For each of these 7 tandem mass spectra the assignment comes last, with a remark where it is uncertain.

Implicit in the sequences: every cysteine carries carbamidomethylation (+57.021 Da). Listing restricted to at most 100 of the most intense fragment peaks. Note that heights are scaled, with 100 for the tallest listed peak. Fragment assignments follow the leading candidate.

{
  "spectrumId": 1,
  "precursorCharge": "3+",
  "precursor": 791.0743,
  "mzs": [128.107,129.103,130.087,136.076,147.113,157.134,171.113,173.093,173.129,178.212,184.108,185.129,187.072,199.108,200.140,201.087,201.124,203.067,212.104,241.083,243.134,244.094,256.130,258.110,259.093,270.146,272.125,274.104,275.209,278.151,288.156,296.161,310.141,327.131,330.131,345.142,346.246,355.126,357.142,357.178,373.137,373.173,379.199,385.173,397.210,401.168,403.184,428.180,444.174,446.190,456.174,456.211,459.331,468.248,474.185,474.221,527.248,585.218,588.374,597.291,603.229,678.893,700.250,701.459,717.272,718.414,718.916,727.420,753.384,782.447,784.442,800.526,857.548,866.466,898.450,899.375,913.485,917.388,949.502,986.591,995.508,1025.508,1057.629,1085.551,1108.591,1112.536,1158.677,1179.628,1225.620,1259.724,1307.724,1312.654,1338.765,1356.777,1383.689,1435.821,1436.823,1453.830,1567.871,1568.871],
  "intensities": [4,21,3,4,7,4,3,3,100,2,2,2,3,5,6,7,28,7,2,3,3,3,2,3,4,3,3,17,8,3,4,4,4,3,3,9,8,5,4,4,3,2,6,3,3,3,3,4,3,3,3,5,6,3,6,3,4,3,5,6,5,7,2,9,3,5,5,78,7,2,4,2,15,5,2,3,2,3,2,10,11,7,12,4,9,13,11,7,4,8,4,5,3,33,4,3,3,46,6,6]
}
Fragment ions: 147.113: y1+, 275.209: y2+, 346.246: y3+, 459.331: y4+, 588.374: y5+, 701.459: y6+, 800.526: y7+, 857.548: y8+, 986.591: y9+, 1057.629: y10+, 1158.677: y11+, 1259.724: y12+, 1356.777: y13+, 678.893: y13++, 1453.830: y14+, 727.420: y14++, 1567.871: y15+, 784.442: y15++, 913.485: y17++, 1085.551: y21++, 201.124: b2+, 288.156: b3+, 403.184: b4+, 474.221: b5+, 917.388: b9+, 129.103: y1-H2O+, 130.087: y1-NH3+, 1338.765: y13-H2O+, 1435.821: y14-H2O+, 718.414: y14-H2O++, 270.146: b3-H2O+, 385.173: b4-H2O+, 456.211: b5-H2O+, 527.248: b6-H2O+, 899.375: b9-H2O+, 173.129: a2+, 157.134: int(IA-CO), 171.113: int(PT-CO), 173.093: int(TA), 184.108: int(NP-CO), 185.129: int(IA), 187.072: int(DA), 199.108: int(PT), 200.140: int(AK), 201.087: int(AE), 203.067: int(SD), 212.104: int(NP), 241.083: int(EE-H2O), 243.134: int(LE), 244.094: int(EN), 258.110: int(DAA), 259.093: int(EE), 272.125: int(AAE), 274.104: int(SDA), 278.151: int(PPT-H2O), 296.161: int(PPT), 330.131: int(AEE), 345.142: int(SDAA), 355.126: int(EEN-H2O), 357.178: int(AQ[+0.9840]GV), 373.137: int(EEN), 373.173: int(VSDA), 397.210: int(PPTT), 401.168: int(AAEE), 444.174: int(AEEN), 468.248: int(PPTTA), 597.291: int(PPTTAQ[+0.9840]), 718.916: y14-H2O++ isotope, 1436.823: y14-H2O+ isotope, 1568.871: y15+ isotope
Putative peptide: TVSDAAEENPPTTAQ[+0.9840]GVLEIAKK picked at isotope +1 99%
Modified residues: deamidation on Q15
Molecular formula: C101H168N26O39
Calculated mass: 2369.1962 Da
Residues whose order the peaks leave open: T1-V2

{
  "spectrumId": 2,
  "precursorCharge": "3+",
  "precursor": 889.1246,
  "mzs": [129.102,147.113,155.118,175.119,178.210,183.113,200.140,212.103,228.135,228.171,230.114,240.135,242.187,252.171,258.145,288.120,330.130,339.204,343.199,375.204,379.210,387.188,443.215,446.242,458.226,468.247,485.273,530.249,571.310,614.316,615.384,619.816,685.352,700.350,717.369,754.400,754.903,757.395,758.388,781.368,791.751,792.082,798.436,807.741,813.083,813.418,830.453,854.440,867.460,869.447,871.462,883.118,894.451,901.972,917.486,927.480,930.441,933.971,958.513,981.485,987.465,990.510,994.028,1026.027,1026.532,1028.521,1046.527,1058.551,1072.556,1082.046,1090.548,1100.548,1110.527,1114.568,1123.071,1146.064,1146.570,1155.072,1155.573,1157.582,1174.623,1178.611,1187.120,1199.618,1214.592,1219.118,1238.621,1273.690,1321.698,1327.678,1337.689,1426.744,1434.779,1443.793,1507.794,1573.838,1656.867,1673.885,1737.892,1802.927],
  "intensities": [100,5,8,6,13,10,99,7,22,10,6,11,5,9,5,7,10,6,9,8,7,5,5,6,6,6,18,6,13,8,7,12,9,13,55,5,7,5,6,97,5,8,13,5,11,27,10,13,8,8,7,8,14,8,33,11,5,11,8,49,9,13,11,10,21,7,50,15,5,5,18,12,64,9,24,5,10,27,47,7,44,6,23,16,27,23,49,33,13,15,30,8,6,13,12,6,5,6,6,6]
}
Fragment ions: 175.119: y1+, 781.368: y6+, 894.451: y7+, 981.485: y8+, 1110.527: y9+, 1238.621: y10+, 619.816: y10++, 1337.689: y11+, 1507.794: y13+, 754.400: y13++, 1737.892: y15+, 869.447: y15++, 933.971: y16++, 990.510: y17++, 1026.027: y18++, 1090.548: y19++, 1155.072: y20++, 1219.118: y21++, 813.083: y21+++, 228.135: b2+, 485.273: b4+, 614.316: b5+, 685.352: b6+, 798.436: b7+, 927.480: b8+, 1028.521: b9+, 1214.592: b11+, 1327.678: b12+, 1426.744: b13+, 717.369: y6-CH4SO+, 830.453: y7-CH4SO+, 917.486: y8-CH4SO+, 1046.527: y9-CH4SO+, 1174.623: y10-CH4SO+, 1273.690: y11-CH4SO+, 1443.793: y13-CH4SO+, 1673.885: y15-CH4SO+, 1802.927: y16-CH4SO+, 901.972: y16-CH4SO++, 958.513: y17-CH4SO++, 994.028: y18-CH4SO++, 1058.551: y19-CH4SO++, 1082.046: y19-NH3++, 1123.071: y20-CH4SO++, 1146.064: y20-H2O++, 1187.120: y21-CH4SO++, 339.204: b3-NH3+, 468.247: b4-NH3+, 200.140: a2+, 867.460: parent-CH4SO+++, 883.118: parent-NH3+++, 212.103: int(PN), 228.171: int(VK), 240.135: int(KE-H2O), 242.187: int(IK), 258.145: int(KE), 288.120: int(TEG), 330.130: int(EEA), 387.188: int(KEE), 443.215: int(EEAI), 458.226: int(KEEA), 754.903: y13++ isotope, 813.418: y21+++ isotope, 1026.532: y18++ isotope, 1146.570: y20-H2O++ isotope, 1155.573: y20++ isotope
Putative peptide: NIKEEAIETEGIVKESLPNTM[+15.9949]FR picked at isotope +1 99%
Modified residues: oxidation on M21
Molecular formula: C115H190N30O40S
Calculated mass: 2663.3476 Da
Residues whose order the peaks leave open: N1-I2, P18-F22

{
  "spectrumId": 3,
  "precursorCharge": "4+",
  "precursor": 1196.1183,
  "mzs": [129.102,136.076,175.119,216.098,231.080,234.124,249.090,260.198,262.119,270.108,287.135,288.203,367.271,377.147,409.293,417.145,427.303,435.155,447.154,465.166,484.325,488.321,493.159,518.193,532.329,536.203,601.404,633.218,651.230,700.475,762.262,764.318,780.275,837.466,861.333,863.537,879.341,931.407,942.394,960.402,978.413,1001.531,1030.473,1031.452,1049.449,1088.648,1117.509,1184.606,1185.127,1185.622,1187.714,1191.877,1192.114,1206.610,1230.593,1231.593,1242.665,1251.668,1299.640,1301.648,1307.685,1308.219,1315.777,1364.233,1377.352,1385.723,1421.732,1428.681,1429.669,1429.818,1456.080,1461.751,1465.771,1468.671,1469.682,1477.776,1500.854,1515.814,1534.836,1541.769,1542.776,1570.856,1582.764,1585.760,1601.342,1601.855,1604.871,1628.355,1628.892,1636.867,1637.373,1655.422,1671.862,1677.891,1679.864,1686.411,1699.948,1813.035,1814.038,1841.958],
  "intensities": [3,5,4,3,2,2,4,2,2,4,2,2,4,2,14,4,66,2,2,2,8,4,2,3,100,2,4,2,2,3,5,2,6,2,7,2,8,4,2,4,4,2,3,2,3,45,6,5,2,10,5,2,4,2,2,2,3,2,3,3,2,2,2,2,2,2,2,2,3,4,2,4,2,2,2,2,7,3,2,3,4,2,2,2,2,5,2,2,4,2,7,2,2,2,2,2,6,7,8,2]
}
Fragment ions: nothing assigned
Putative peptide: not identified

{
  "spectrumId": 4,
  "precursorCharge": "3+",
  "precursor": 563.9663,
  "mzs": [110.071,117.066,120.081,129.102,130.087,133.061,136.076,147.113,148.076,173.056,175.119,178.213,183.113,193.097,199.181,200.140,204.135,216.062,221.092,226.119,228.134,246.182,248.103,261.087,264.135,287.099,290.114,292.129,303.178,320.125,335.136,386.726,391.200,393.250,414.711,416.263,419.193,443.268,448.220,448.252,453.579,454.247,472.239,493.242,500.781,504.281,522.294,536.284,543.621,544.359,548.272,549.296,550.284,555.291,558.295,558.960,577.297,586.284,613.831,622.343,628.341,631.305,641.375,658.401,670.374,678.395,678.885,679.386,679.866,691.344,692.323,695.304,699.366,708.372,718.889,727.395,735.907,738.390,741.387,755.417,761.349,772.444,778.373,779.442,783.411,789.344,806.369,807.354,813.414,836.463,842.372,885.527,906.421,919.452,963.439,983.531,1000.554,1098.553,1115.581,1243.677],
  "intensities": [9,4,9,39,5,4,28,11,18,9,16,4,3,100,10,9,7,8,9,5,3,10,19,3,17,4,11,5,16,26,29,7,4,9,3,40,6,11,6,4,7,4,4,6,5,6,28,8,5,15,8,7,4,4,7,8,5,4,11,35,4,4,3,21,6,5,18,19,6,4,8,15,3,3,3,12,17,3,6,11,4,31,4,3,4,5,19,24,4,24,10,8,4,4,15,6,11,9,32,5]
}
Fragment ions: nothing assigned
Putative peptide: no confident match

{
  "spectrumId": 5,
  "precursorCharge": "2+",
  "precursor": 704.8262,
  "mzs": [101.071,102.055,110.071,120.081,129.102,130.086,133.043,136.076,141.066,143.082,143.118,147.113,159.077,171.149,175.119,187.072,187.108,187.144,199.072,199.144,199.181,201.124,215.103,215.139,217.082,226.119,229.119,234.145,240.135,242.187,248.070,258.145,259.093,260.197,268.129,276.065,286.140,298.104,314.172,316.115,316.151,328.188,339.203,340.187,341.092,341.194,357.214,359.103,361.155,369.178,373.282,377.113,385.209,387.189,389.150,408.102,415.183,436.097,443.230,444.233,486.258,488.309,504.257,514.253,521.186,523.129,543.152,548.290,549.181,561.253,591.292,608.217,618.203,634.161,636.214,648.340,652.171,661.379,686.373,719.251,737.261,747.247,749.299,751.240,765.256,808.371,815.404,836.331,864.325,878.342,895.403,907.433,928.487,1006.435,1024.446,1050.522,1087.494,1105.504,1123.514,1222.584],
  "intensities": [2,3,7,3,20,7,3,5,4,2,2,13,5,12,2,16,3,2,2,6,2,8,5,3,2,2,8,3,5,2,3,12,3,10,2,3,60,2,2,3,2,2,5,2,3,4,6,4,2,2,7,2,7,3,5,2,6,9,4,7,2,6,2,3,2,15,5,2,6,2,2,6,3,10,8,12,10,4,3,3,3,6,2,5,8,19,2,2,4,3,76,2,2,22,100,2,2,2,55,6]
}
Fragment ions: 147.113: y1+, 260.197: y2+, 373.282: y3+, 488.309: y4+, 648.340: y5+, 808.371: y6+, 895.403: y7+, 1024.446: y8+, 1123.514: y9+, 1222.584: y10+, 187.072: b2+, 286.140: b3+, 385.209: b4+, 514.253: b5+, 129.102: y1-H2O+, 130.086: y1-NH3+, 242.187: y2-H2O+, 1006.435: y8-H2O+, 1105.504: y9-H2O+, 268.129: b3-H2O+, 159.077: a2+, 258.145: a3+, 357.214: a4+, 486.258: a5+, 171.149: int(VV-CO), 187.108: int(DV-CO), 199.072: int(ES-H2O), 199.144: int(VV), 201.124: int(VE-CO), 215.103: int(DV), 217.082: int(ES), 229.119: int(VE), 248.070: int(SC), 276.065: int(CD), 314.172: int(DVV), 316.151: int(VES), 328.188: int(VVE), 359.103: int(ESC-H2O), 377.113: int(ESC), 389.150: int(CDI), 408.102: int(SCC), 436.097: int(CCD), 523.129: int(SCCD), 549.181: int(CCDI), 102.055: Imm-E, 133.043: Imm-C(cam)
Putative peptide: ADVVESCCDILK 99%
Modified residues: only the fixed ones
Molecular formula: C57H97N15O22S2
Calculated mass: 1407.6374 Da
Error: +0.3 ppm
Residues whose order the peaks leave open: A1-D2

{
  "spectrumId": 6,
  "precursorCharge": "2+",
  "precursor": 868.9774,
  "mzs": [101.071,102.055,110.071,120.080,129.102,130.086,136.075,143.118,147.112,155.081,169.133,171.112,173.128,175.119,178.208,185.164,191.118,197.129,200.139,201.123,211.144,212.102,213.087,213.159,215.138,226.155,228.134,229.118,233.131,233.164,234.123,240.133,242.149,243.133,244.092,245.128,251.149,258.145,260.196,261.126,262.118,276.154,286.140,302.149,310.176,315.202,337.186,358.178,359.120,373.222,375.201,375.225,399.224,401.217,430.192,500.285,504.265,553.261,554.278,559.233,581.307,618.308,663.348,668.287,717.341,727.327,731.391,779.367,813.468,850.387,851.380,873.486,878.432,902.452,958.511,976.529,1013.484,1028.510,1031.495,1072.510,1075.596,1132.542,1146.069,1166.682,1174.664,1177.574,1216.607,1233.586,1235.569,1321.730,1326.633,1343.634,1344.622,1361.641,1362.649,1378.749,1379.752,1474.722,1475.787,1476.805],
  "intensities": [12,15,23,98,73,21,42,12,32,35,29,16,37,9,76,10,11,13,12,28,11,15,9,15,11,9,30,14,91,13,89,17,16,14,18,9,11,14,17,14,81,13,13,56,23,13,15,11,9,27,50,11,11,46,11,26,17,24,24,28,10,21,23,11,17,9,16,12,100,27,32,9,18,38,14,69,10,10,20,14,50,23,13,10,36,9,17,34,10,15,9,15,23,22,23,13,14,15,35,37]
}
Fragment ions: nothing assigned
Putative peptide: unknown

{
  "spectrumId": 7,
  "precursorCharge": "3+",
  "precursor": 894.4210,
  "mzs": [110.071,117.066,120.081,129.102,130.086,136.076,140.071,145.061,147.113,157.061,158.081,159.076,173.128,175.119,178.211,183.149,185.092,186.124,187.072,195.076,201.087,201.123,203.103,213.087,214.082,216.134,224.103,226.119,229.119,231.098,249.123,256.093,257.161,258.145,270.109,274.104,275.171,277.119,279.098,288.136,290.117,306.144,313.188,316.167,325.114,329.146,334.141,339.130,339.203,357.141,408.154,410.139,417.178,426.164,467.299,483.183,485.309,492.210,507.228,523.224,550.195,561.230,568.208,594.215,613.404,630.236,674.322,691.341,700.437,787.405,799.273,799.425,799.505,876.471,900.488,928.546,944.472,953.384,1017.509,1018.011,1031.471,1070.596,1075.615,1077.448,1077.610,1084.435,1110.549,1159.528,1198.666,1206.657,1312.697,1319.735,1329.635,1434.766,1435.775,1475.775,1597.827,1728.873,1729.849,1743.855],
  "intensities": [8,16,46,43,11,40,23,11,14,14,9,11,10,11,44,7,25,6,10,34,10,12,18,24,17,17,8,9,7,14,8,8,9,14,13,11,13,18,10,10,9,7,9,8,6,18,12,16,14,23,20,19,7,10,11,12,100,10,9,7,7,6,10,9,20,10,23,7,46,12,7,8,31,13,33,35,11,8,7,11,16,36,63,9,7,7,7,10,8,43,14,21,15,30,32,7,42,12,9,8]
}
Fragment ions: 147.113: y1+, 275.171: y2+, 485.309: y4+, 613.404: y5+, 700.437: y6+, 799.505: y7+, 928.546: y8+, 1075.615: y9+, 1206.657: y10+, 1319.735: y11+, 1434.766: y12+, 1597.827: y13+, 799.425: y13++, 213.087: b2+, 270.109: b3+, 357.141: b4+, 630.236: b7+, 129.102: y1-H2O+, 130.086: y1-NH3+, 257.161: y2-H2O+, 258.145: y2-NH3+, 467.299: y4-H2O+, 195.076: b2-H2O+, 339.130: b4-H2O+, 426.164: b5-H2O+, 483.183: b6-H2O+, 185.092: a2+, 329.146: a4+, 117.066: int(GS-CO), 145.061: int(GS), 159.076: int(TG), 187.072: int(GE), 201.123: int(DL-CO), 216.134: int(SK), 229.119: int(DL), 249.123: int(EF-CO), 256.093: int(SGE-H2O), 274.104: int(SGE), 277.119: int(EF), 279.098: int(YD), 288.136: int(FSA-H2O), 306.144: int(FSA), 313.188: int(SKP), 334.141: int(GEF), 339.203: int(PLQ), 408.154: int(MFE), 507.228: int(DLMF), 523.224: int(YDLM), 120.081: Imm-F, 136.076: Imm-Y, 1435.775: y12+ isotope
Putative peptide: [-18.0106]-ETGSSGEFSAM[+15.9949]YDLMFEVSKPLQK picked at isotope +2 99%
Modified residues: cyclisation to pyroglutamate on the N-terminus and oxidation on M11
Molecular formula: C118H179N27O40S2
Calculated mass: 2678.2244 Da
Residues whose order the peaks leave open: E1-T2, S5-E7, F8-M11, P21-L22

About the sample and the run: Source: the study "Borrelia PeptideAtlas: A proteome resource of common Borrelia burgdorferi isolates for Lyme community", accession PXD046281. This one is from Borreliella burgdorferi. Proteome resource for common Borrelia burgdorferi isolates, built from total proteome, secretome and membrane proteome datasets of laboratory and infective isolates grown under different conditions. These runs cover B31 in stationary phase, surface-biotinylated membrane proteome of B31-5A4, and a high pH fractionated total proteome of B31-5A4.